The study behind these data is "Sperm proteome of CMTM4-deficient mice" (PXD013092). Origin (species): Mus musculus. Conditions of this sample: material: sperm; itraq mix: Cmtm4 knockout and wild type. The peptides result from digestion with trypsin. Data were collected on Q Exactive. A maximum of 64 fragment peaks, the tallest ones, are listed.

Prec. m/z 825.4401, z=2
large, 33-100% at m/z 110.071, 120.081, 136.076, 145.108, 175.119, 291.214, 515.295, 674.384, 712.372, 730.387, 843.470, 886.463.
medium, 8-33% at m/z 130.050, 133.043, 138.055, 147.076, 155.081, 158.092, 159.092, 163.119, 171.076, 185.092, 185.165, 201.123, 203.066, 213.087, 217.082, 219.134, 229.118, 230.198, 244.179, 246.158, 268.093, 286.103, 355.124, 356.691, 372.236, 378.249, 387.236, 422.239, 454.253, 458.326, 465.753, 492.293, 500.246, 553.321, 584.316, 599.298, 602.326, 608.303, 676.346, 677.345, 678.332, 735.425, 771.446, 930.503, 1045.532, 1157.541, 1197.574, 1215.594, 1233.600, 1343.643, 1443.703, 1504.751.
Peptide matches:
1. [+144.1021]-ELQSQISDTSVVLS	99%
Elemental formula: C67[13C]3H120N17[15N]O27
Mass error: +0.9 ppm
Backbone bonds with an ion: 9 of 13
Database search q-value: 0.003
Observed mass: 1648.866 Da
Peptide ends: one end was not made by the enzyme
Order not shown by the fragments: E1-L2, T9-S10, L13-S14
Fragment annotation: whole tag = 145.11 | y2-H2O = 201.12 | y2 = 219.13 | a1 = 246.16 | b2 = 387.24 | b3 = 515.30 | b4-H2O = 584.32 | b4 = 602.33 | b5-H2O = 712.37 | b5 = 730.39 | b6 = 843.47 | b7 = 930.50 | b8 = 1045.53 | b10-H2O = 1215.59 | b10 = 1233.60